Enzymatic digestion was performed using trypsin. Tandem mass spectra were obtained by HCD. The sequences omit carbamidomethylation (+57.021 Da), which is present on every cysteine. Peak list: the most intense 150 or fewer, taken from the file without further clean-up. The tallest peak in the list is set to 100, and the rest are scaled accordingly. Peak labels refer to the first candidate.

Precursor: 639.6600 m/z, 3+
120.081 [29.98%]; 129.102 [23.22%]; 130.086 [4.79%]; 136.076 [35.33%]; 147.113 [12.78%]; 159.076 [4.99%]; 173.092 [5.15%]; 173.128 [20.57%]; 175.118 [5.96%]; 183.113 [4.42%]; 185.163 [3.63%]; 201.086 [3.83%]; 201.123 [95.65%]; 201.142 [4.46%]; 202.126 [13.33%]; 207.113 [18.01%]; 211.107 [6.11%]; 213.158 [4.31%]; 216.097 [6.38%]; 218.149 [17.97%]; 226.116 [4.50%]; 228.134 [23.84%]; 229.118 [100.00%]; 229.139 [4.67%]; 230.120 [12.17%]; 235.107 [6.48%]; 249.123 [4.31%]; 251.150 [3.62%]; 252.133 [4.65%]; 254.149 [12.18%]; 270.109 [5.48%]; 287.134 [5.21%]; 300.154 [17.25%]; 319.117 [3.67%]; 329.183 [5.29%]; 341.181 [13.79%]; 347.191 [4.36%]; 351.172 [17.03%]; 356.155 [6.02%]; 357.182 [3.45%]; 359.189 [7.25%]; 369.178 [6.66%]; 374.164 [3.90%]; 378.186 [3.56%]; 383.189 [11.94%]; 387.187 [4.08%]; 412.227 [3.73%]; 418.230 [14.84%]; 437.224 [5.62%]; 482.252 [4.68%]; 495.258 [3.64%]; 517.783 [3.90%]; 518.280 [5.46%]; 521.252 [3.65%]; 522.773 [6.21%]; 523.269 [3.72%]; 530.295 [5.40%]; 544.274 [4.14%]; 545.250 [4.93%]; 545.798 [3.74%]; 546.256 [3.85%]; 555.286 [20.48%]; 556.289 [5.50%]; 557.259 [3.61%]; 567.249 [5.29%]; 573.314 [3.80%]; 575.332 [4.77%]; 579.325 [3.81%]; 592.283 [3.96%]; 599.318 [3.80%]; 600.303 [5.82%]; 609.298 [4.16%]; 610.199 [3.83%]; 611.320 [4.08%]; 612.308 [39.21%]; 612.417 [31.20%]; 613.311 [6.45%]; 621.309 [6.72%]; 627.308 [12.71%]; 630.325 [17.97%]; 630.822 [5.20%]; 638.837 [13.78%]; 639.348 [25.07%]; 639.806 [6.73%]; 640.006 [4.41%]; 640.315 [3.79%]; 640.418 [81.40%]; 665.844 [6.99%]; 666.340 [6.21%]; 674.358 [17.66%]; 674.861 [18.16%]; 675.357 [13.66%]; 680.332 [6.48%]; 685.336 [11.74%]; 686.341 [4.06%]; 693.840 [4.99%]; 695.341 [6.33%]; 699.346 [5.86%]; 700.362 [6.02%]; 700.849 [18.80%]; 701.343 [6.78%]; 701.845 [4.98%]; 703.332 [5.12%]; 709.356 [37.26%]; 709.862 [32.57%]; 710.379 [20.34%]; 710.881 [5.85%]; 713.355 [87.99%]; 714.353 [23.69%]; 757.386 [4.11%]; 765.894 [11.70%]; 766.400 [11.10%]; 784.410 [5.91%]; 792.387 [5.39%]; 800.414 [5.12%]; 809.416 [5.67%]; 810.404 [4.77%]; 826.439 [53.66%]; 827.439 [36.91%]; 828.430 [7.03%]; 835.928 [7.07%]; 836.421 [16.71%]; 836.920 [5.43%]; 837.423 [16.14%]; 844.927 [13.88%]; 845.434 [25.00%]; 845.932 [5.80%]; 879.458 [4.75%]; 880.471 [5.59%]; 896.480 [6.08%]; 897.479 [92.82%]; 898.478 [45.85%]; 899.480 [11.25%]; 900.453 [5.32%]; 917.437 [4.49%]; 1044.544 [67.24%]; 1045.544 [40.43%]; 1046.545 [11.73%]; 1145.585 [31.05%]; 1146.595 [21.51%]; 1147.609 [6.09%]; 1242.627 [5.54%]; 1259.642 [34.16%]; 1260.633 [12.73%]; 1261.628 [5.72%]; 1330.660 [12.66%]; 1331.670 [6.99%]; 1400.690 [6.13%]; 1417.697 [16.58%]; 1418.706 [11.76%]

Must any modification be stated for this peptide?
Yes, modified as follows: deamidation on Q2.

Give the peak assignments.
y1 +K: 147.113
y2 +A: 218.149
y3 +E: 347.191
y4 +A: 418.230
y5 +H: 555.286
y6 +G: 612.308
y7 +T: 713.355
y7++: 357.182
y8 +I: 826.439
y9 +A: 897.479
y10 +F: 1044.544
y10++: 522.773
y11 +T: 1145.585
y12 +N: 1259.642
y12++: 630.325
y13 +A: 1330.660
y13++: 665.844
y14 +S: 1417.697
y14++: 709.356
y15++ +L: 765.894
y16++ +S: 809.416
y17++ +A: 844.927
b2 +VQ(+0.98): 229.118
b3 +A: 300.154
b4 +S: 387.187
y1-H2O: 129.102
y1-NH3: 130.086
y3-H2O: 329.183
y7-H2O: 695.341
y9-H2O: 879.458
y12-NH3: 1242.627
y12-H2O++: 621.309
y14-NH3: 1400.690
y14-H2O++: 700.362
y14-NH3++: 700.849
y15-NH3++: 757.386
y16-H2O++: 800.414
y17-H2O++: 835.928
y17-NH3++: 836.421
y18-H2O++: 900.453
b2-H2O: 211.107
b4-H2O: 369.178
b5-H2O: 482.252
a2: 201.123
a4: 359.189
internal-AS: 159.076
internal-Q(+0.98)A-CO: 173.092
internal-Q(+0.98)A: 201.086
internal-NT: 216.097
internal-TF: 249.123
internal-ANT: 287.134
internal-SANT: 374.164
F immonium: 120.081
a2 iso1: 202.126
b2 iso1: 230.120
y5 iso1: 556.289
y6 iso1: 613.311
y12++ iso1: 630.822
y13++ iso1: 666.340
y14++ iso1: 709.862
y7 iso1: 714.353
y15++ iso1: 766.400
y8 iso1: 827.439
y17-NH3++ iso1: 836.920
y17++ iso1: 845.434
y17++ iso2: 845.932
y9 iso1: 898.478
y9 iso2: 899.480
y10 iso1: 1045.544
y10 iso2: 1046.545
y11 iso1: 1146.595
y13 iso1: 1331.670
y14 iso1: 1418.706

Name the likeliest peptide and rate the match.
VQ(+0.98)ASLSANTFAITGHAEAK, 0.99

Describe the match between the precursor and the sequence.
Theory gives m/z 639.6619; the error is then -3.0 ppm.